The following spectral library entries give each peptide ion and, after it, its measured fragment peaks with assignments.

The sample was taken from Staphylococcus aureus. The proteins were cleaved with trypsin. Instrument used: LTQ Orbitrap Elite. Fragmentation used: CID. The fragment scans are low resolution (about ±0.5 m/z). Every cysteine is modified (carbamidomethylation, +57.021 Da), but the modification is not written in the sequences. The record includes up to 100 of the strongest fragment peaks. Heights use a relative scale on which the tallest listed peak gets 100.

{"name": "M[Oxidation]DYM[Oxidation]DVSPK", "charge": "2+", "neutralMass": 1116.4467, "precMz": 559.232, "mz": [199.1, 225.1, 244.2, 263.1, 331.2, 332.3, 384.3, 426.1, 430.3, 431.2, 432.4, 440.3, 445.9, 454.5, 459.0, 459.8, 463.4, 465.5, 466.5, 467.6, 471.4, 472.1, 472.9, 474.0, 476.3, 480.0, 481.0, 484.2, 486.0, 488.2, 489.4, 490.6, 491.6, 492.9, 493.7, 495.3, 497.1, 498.3, 499.2, 500.9, 501.9, 505.4, 506.4, 507.5, 509.5, 510.3, 511.7, 514.4, 515.5, 518.0, 519.0, 523.2, 524.3, 527.3, 528.8, 529.7, 531.6, 532.4, 533.3, 535.1, 536.3, 537.2, 538.5, 540.9, 541.7, 544.4, 545.3, 546.3, 549.6, 550.4, 551.4, 573.2, 577.8, 670.3, 688.2, 689.2, 692.3, 693.4, 706.3, 717.4, 722.5, 723.4, 734.1, 749.9, 766.6, 771.4, 782.3, 787.2, 803.5, 805.4, 806.3, 855.4, 856.3, 857.2, 869.3, 870.5, 872.4, 934.5, 969.5, 970.4], "height": [4.4, 4.2, 7.8, 5.2, 24.5, 3.5, 4.9, 13.4, 15.4, 6.2, 6.3, 4.1, 4.0, 4.1, 4.2, 3.8, 3.9, 7.7, 24.8, 23.0, 6.0, 4.7, 6.0, 4.6, 4.9, 3.6, 8.3, 3.7, 6.2, 9.0, 15.9, 7.1, 6.6, 6.1, 4.9, 6.1, 7.2, 95.3, 4.4, 15.1, 5.6, 63.5, 8.3, 4.2, 6.9, 8.6, 4.5, 59.6, 10.1, 17.0, 3.3, 23.7, 5.6, 71.4, 20.5, 14.8, 7.1, 5.2, 6.8, 7.0, 19.7, 8.8, 11.2, 50.6, 22.4, 16.7, 17.8, 4.3, 69.7, 100.0, 8.5, 4.4, 3.5, 3.3, 18.8, 3.8, 17.4, 5.6, 3.3, 4.5, 9.9, 4.8, 5.7, 5.4, 4.0, 3.7, 5.0, 17.7, 7.9, 3.3, 4.4, 23.0, 9.9, 4.2, 5.6, 6.1, 5.0, 3.3, 6.1, 8.3], "ann": ["", "", "y_2", "b_2", "y_3", "", "", "b_3", "y_4", "y_4 isotope", "", "", "", "", "", "", "", "", "", "", "", "", "", "", "", "", "", "", "", "", "", "", "", "", "", "", "", "", "", "", "", "", "", "", "", "", "", "", "", "", "", "", "", "", "", "", "", "", "", "", "", "", "", "", "", "", "y_5", "y_5 isotope", "", "parent-H2O(2+)", "", "b_4", "", "", "b_5", "b_5 isotope", "y_6", "y_6 isotope", "", "", "", "", "", "", "", "", "", "b_6", "", "", "", "y_7", "", "", "", "", "", "", "", "y_8"]}
Estimated confidence: 99%

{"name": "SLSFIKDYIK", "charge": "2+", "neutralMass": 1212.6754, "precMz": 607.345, "mz": [173.1, 260.2, 270.2, 288.1, 384.3, 390.6, 399.2, 417.3, 423.3, 424.3, 435.2, 436.4, 450.6, 463.7, 464.3, 472.0, 474.6, 476.4, 478.0, 492.6, 494.3, 498.5, 501.3, 504.4, 507.5, 508.3, 509.6, 511.2, 512.4, 513.5, 514.2, 515.1, 520.4, 521.4, 530.4, 531.6, 534.5, 535.5, 538.4, 539.4, 544.9, 547.5, 548.4, 549.6, 553.4, 554.5, 555.4, 557.8, 560.1, 561.0, 562.2, 563.2, 564.0, 567.0, 570.9, 571.7, 575.5, 576.9, 577.7, 578.4, 579.3, 580.1, 581.1, 582.5, 583.6, 584.4, 585.3, 586.1, 588.1, 589.2, 590.1, 591.2, 592.4, 595.2, 597.5, 598.5, 599.6, 633.6, 666.5, 667.5, 676.4, 773.4, 779.5, 780.5, 781.4, 791.4, 792.4, 867.5, 868.6, 902.6, 926.6, 927.6, 954.5, 955.6, 1001.6, 1013.7, 1014.6, 1049.6, 1067.7, 1068.7], "height": [2.8, 3.9, 5.8, 5.0, 3.1, 5.9, 3.4, 9.1, 31.9, 4.6, 5.5, 2.7, 4.9, 10.2, 7.5, 3.9, 3.0, 3.4, 5.0, 4.5, 3.8, 7.8, 11.9, 2.8, 100.0, 4.9, 2.9, 4.2, 5.5, 2.7, 2.7, 5.4, 12.4, 5.3, 11.5, 4.7, 2.6, 4.0, 18.4, 4.1, 3.0, 2.9, 7.3, 4.2, 3.8, 9.6, 4.5, 3.1, 4.7, 6.6, 5.2, 7.9, 17.7, 3.9, 3.9, 5.0, 4.2, 13.2, 5.7, 25.2, 6.1, 4.1, 10.6, 2.8, 5.8, 3.9, 7.5, 4.4, 7.6, 49.7, 74.5, 9.3, 6.9, 2.6, 16.0, 59.2, 4.2, 3.9, 27.7, 10.9, 4.0, 4.2, 37.0, 10.1, 2.7, 28.3, 11.4, 5.8, 3.5, 2.9, 19.4, 15.4, 9.4, 3.5, 11.3, 47.0, 28.0, 2.8, 24.0, 9.8], "ann": ["a_2", "", "b_3-H2O", "", "", "", "", "b_4-H2O", "y_3", "y_3 isotope", "", "", "", "", "", "", "", "", "", "", "", "", "", "", "y_8(2+)", "", "", "", "", "", "", "", "y_4-H2O", "", "b_5-H2O", "", "", "", "y_4", "y_4 isotope", "", "", "b_5", "", "", "", "", "", "", "", "", "", "y_9(2+)", "", "", "", "", "", "", "", "", "", "", "", "", "", "", "", "", "", "", "", "", "", "", "parent-H2O(2+)", "", "", "y_5", "y_5 isotope", "", "", "y_6", "y_6 isotope", "", "b_7", "b_7 isotope", "", "", "", "y_7", "", "b_8", "b_8 isotope", "", "y_8", "y_8 isotope", "b_9-H2O", "b_9", "b_9 isotope"]}
Estimated confidence: 99%

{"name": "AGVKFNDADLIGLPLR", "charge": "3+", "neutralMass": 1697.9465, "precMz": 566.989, "mz": [201.2, 243.2, 245.8, 247.1, 257.4, 320.9, 335.0, 385.4, 413.3, 414.9, 416.5, 417.2, 420.3, 425.3, 426.3, 433.3, 434.8, 437.0, 444.7, 451.1, 453.2, 459.8, 465.8, 467.0, 469.7, 471.3, 474.0, 475.0, 477.0, 479.3, 488.0, 492.5, 495.0, 496.2, 498.6, 501.0, 501.8, 503.0, 503.9, 508.0, 508.8, 510.8, 516.5, 517.4, 519.2, 520.1, 521.1, 521.9, 522.8, 523.4, 524.2, 531.5, 532.4, 534.6, 535.3, 536.1, 538.0, 539.2, 540.2, 541.4, 544.1, 545.4, 548.1, 549.2, 550.1, 552.0, 553.6, 555.4, 556.5, 558.0, 558.8, 573.1, 581.4, 584.8, 601.8, 602.4, 631.2, 634.9, 643.7, 650.4, 658.3, 659.0, 668.6, 700.5, 701.4, 713.9, 736.8, 756.5, 786.2, 871.5, 872.5, 896.6, 900.6, 904.3, 918.5, 1000.6, 1001.6, 1002.6, 1031.6, 1032.5], "height": [4.7, 4.1, 5.2, 3.9, 4.4, 3.7, 6.4, 12.2, 4.4, 7.3, 4.0, 5.7, 4.6, 5.6, 4.9, 5.3, 4.3, 7.5, 5.7, 8.3, 11.6, 7.3, 5.1, 7.0, 4.8, 4.5, 6.1, 11.7, 5.0, 7.3, 6.2, 19.1, 9.1, 8.5, 24.3, 31.9, 25.4, 12.0, 4.0, 5.0, 7.3, 5.0, 35.1, 6.0, 3.9, 3.9, 8.4, 11.1, 7.0, 6.4, 4.2, 16.6, 6.4, 13.2, 7.5, 5.1, 6.1, 17.5, 7.6, 4.4, 10.5, 9.7, 8.5, 78.7, 21.4, 19.0, 9.2, 100.0, 20.5, 42.9, 19.9, 16.7, 6.3, 5.3, 25.0, 5.4, 4.9, 4.0, 6.8, 6.1, 25.1, 4.0, 21.7, 15.7, 4.1, 4.7, 4.9, 4.5, 4.0, 6.9, 14.5, 3.8, 4.4, 8.4, 5.9, 4.8, 6.0, 8.0, 12.7, 6.6], "ann": ["", "", "", "", "", "", "", "y_3", "", "", "", "", "", "", "", "", "", "", "", "", "", "", "", "", "", "", "", "", "", "", "", "", "", "", "y_4", "", "", "", "", "", "", "", "b_10(2+)", "", "", "", "", "", "", "", "", "", "", "", "", "", "", "", "", "", "", "", "", "", "", "", "", "y_5", "y_5 isotope", "", "", "b_11(2+)", "", "", "b_12(2+)", "", "", "", "", "", "b_13(2+)", "", "y_6", "", "", "", "", "", "", "", "", "y_8", "", "", "b_9", "", "", "", "b_10", "b_10 isotope"]}
Estimated confidence: 99%

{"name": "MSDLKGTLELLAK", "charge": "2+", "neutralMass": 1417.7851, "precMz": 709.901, "mz": [316.2, 334.1, 341.2, 419.2, 444.4, 447.2, 487.0, 531.0, 534.4, 543.4, 549.4, 552.3, 557.3, 569.7, 574.6, 575.5, 601.2, 607.8, 608.6, 609.4, 610.3, 621.9, 628.4, 632.3, 635.4, 642.7, 644.6, 645.4, 649.6, 650.6, 663.1, 664.0, 665.2, 666.0, 667.0, 670.3, 671.2, 673.9, 675.8, 677.0, 678.7, 679.5, 680.7, 681.3, 682.4, 683.8, 684.9, 686.1, 687.6, 688.7, 690.1, 691.3, 692.2, 693.4, 694.3, 695.1, 697.3, 699.4, 701.1, 720.4, 721.4, 725.7, 787.5, 792.6, 794.8, 797.7, 812.4, 813.5, 826.5, 844.5, 845.5, 846.6, 854.6, 855.3, 856.1, 859.1, 860.7, 861.6, 862.5, 865.3, 866.3, 868.4, 911.3, 912.2, 939.6, 957.4, 972.6, 973.6, 974.7, 975.6, 981.5, 1070.6, 1082.5, 1085.8, 1086.7, 1088.6, 1089.7, 1201.7, 1272.7, 1273.8], "height": [6.5, 16.3, 4.2, 11.5, 9.1, 7.9, 7.3, 4.8, 6.3, 32.6, 8.5, 5.7, 5.6, 4.1, 52.0, 6.3, 44.7, 15.6, 9.3, 10.0, 28.1, 4.2, 4.1, 5.3, 5.2, 4.0, 18.9, 6.2, 7.1, 4.1, 5.3, 9.7, 8.5, 4.9, 3.9, 3.9, 6.6, 6.2, 4.3, 6.7, 4.0, 7.9, 3.8, 12.3, 6.8, 10.1, 18.1, 13.5, 9.0, 5.1, 4.6, 25.3, 33.6, 5.6, 4.1, 4.7, 4.0, 8.3, 81.4, 4.7, 11.4, 8.3, 8.1, 3.9, 5.7, 4.8, 15.0, 4.6, 5.6, 100.0, 38.1, 5.7, 26.4, 12.7, 6.5, 7.3, 41.1, 55.1, 6.1, 22.8, 12.6, 24.9, 11.2, 22.7, 3.8, 6.3, 28.7, 15.9, 7.5, 9.3, 9.4, 5.3, 17.5, 3.8, 3.8, 11.4, 4.5, 12.0, 8.6, 5.3], "ann": ["b_3-H2O", "b_3", "", "a_4", "y_4", "b_4", "", "", "", "y_10(2+)", "", "", "b_5-H2O", "", "", "", "y_11(2+) or b_11(2+)", "", "", "", "", "", "", "b_6", "", "", "y_12(2+)", "", "", "", "", "", "", "", "", "", "", "", "", "", "", "", "", "", "", "", "", "", "", "", "", "", "", "", "", "", "", "", "parent-H2O(2+)", "", "", "", "y_7", "", "", "", "", "", "y_8-H2O", "y_8", "y_8 isotope", "", "", "", "", "", "", "", "", "", "", "", "", "", "", "b_9-H2O", "y_9", "y_9 isotope", "", "b_9", "", "b_10-H2O", "", "y_10", "", "b_10", "b_10 isotope", "b_11", "b_12", "b_12 isotope"]}
Estimated confidence: 99%

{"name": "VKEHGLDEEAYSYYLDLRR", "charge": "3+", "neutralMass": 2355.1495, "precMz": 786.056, "mz": [551.4, 622.0, 628.5, 660.5, 661.5, 662.6, 667.6, 668.4, 670.8, 690.4, 698.6, 704.8, 706.4, 710.7, 714.9, 721.8, 725.1, 726.0, 731.6, 732.6, 733.4, 740.0, 741.0, 741.8, 743.3, 745.2, 746.3, 747.3, 748.1, 750.0, 751.3, 753.0, 754.0, 755.0, 756.2, 756.8, 759.1, 760.7, 761.6, 762.5, 763.9, 765.0, 766.3, 767.9, 768.8, 769.5, 771.1, 771.9, 773.1, 774.1, 775.0, 776.0, 776.9, 778.0, 805.2, 835.7, 847.2, 848.3, 858.3, 875.9, 877.8, 882.6, 897.8, 900.2, 901.2, 902.0, 903.0, 903.9, 904.5, 912.9, 918.3, 921.2, 922.6, 923.3, 932.2, 933.1, 937.1, 946.5, 959.1, 967.0, 996.6, 1000.7, 1001.6, 1003.7, 1004.5, 1013.3, 1053.3, 1054.2, 1056.3, 1057.5, 1065.2, 1066.1, 1068.5, 1069.4, 1092.0, 1097.3, 1109.7, 1110.9, 1129.2, 1913.2], "height": [12.5, 7.7, 8.1, 18.2, 9.6, 10.3, 53.2, 9.3, 12.6, 7.8, 9.6, 15.4, 10.3, 16.7, 16.4, 10.4, 11.3, 11.3, 20.7, 18.9, 10.9, 14.5, 10.2, 20.8, 12.8, 19.9, 15.3, 21.5, 7.7, 39.6, 32.4, 33.3, 24.9, 14.5, 43.8, 22.2, 20.9, 17.3, 19.9, 21.4, 21.9, 39.3, 25.5, 33.9, 23.7, 8.4, 9.3, 14.9, 9.5, 23.5, 8.7, 24.5, 30.9, 13.9, 12.9, 7.8, 14.2, 10.6, 8.2, 13.8, 11.4, 20.3, 12.4, 8.0, 15.8, 24.4, 12.4, 13.3, 13.2, 8.8, 10.9, 9.3, 28.2, 9.2, 100.0, 42.2, 9.3, 14.4, 12.0, 8.6, 10.9, 91.2, 42.1, 23.0, 12.2, 8.2, 92.2, 40.4, 31.7, 19.3, 79.3, 22.8, 19.9, 10.4, 13.2, 8.9, 8.5, 8.9, 11.8, 8.9], "ann": ["b_5", "y_15(3+)", "", "y_10(2+)", "", "", "y_16(3+)", "", "", "", "", "", "", "y_17(3+)", "", "", "y_11(2+)", "", "", "", "", "", "", "", "", "", "", "", "", "", "", "", "", "", "", "", "", "", "b_13(2+)", "", "", "", "", "", "", "", "", "", "", "", "", "", "", "", "", "y_6", "y_13(2+)", "", "", "", "", "", "", "", "", "", "", "y_14(2+)", "", "", "", "", "", "", "y_15(2+)", "", "", "", "", "", "", "y_16(2+)", "", "", "", "", "", "", "", "", "y_17(2+)", "", "", "", "", "", "", "", "y_18(2+)", ""]}
Estimated confidence: 99%

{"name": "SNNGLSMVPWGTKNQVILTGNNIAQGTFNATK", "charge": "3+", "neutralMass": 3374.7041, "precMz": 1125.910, "mz": [738.4, 739.5, 751.4, 768.4, 769.4, 775.9, 803.6, 849.5, 866.5, 910.2, 911.6, 912.7, 920.1, 937.5, 938.6, 956.5, 970.7, 1003.7, 1009.0, 1011.8, 1012.7, 1021.3, 1024.6, 1025.7, 1028.7, 1050.7, 1061.7, 1072.5, 1079.1, 1081.9, 1082.8, 1085.4, 1086.1, 1090.6, 1091.6, 1093.0, 1095.0, 1095.8, 1096.5, 1097.5, 1099.4, 1102.1, 1103.9, 1104.9, 1105.9, 1107.1, 1108.4, 1109.6, 1110.5, 1112.3, 1113.0, 1114.2, 1114.8, 1137.8, 1138.8, 1155.1, 1163.9, 1164.7, 1206.0, 1211.9, 1220.4, 1221.3, 1224.4, 1238.6, 1239.6, 1247.9, 1270.2, 1274.0, 1278.8, 1279.9, 1280.8, 1287.5, 1288.3, 1289.5, 1303.1, 1319.9, 1320.8, 1335.7, 1337.0, 1337.9, 1353.5, 1395.0, 1400.2, 1414.2, 1419.5, 1420.6, 1430.3, 1436.9, 1437.8, 1438.8, 1446.1, 1447.2, 1472.5, 1512.4, 1531.3, 1549.9, 1550.9, 1565.2, 1566.1, 1714.0], "height": [16.5, 6.1, 6.3, 9.7, 6.7, 8.2, 6.0, 10.0, 9.1, 7.7, 8.3, 7.0, 6.0, 42.2, 18.8, 7.9, 9.5, 6.9, 6.2, 7.0, 16.5, 9.9, 10.4, 7.6, 8.8, 5.9, 7.6, 8.2, 9.2, 6.2, 5.8, 9.2, 14.6, 9.1, 9.7, 5.8, 7.0, 8.7, 11.4, 10.1, 13.8, 9.3, 8.6, 7.2, 12.2, 6.9, 14.8, 14.0, 6.1, 8.6, 8.4, 8.0, 9.3, 7.7, 6.4, 6.7, 6.0, 7.4, 5.9, 9.7, 24.1, 16.8, 12.8, 12.8, 8.1, 7.6, 12.4, 7.2, 54.8, 12.3, 7.1, 100.0, 68.4, 6.2, 6.9, 10.8, 12.4, 19.2, 24.4, 10.1, 8.4, 6.7, 6.9, 6.8, 6.5, 6.8, 6.9, 19.4, 19.8, 6.5, 22.6, 17.1, 10.0, 8.6, 6.5, 14.3, 8.3, 9.1, 6.6, 6.2], "ann": ["y_7", "y_7 isotope", "", "", "", "", "b_8", "", "y_8", "", "", "", "", "y_9", "y_9 isotope", "", "b_18(2+)", "", "", "", "", "b_19(2+)", "", "", "", "y_10", "", "", "", "", "", "", "", "", "", "", "", "", "", "", "", "", "", "", "", "", "", "", "", "", "", "", "", "", "", "", "", "y_11", "", "", "b_23(2+)", "", "", "", "", "", "", "", "y_12", "y_12 isotope", "", "y_24(2+)", "", "", "", "b_25(2+)", "", "y_13", "y_25(2+)", "", "", "", "", "", "", "", "", "y_14", "", "", "y_27(2+)", "", "b_28(2+)", "", "", "y_15", "y_15 isotope", "b_30(2+)", "", "b_16"]}
Estimated confidence: 99%